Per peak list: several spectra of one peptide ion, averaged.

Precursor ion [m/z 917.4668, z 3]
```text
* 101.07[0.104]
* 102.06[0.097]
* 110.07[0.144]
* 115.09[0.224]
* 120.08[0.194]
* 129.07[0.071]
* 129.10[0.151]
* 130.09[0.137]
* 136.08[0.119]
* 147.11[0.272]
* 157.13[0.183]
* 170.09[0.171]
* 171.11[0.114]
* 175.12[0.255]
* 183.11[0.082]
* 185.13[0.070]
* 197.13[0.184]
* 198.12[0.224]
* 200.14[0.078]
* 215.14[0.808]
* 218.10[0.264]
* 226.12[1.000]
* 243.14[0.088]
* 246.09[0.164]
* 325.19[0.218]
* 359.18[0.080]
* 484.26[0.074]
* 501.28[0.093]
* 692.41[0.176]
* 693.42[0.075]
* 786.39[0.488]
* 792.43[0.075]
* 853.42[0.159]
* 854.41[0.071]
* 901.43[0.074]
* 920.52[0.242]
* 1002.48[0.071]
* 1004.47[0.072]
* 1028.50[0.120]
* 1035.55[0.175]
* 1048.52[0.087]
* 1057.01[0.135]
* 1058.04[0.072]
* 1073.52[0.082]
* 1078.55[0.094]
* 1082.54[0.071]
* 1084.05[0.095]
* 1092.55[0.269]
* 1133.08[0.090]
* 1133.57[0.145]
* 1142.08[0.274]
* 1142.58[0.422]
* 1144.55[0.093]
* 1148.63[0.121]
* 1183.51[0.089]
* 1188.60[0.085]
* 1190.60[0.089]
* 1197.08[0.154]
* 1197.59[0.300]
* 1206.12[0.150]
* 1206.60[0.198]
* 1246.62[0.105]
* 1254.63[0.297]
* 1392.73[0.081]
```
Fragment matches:
147.11	y1+
692.41	y5+
920.52	y7+
1035.55	y8+
1148.63	y9+
1028.50	y17++
1057.01	y18++
1092.55	y19++
1142.08	y20++
1206.12	y21++
1254.63	y22++
243.14	b2+
129.10	y1-H2O+
130.09	y1-NH3+
1048.52	y18-NH3++
1084.05	y19-NH3++
1133.08	y20-H2O++
1133.57	y20-NH3++
1197.59	y21-NH3++
1206.60	b12-H2O+
102.06	a1+
215.14	a2+
129.07	internal-AG
157.13	internal-AL-CO
171.11	internal-VA
185.13	internal-AL
198.12	internal-PQ-CO
226.12	internal-PQ
325.19	internal-PQV
101.07	Q immonium
120.08	F immonium
693.42	y5+ M+1
1142.58	y20++ M+1
Plausible peptides: {"EIPQVAGSLEEALNELDLDREFLK, carrying a sodium ion in place of a proton (+21.982 Da) at an undetermined site": 0.90}
Organism: Escherichia coli

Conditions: Species sampled: Escherichia coli. MS/MS fragmentation: HCD.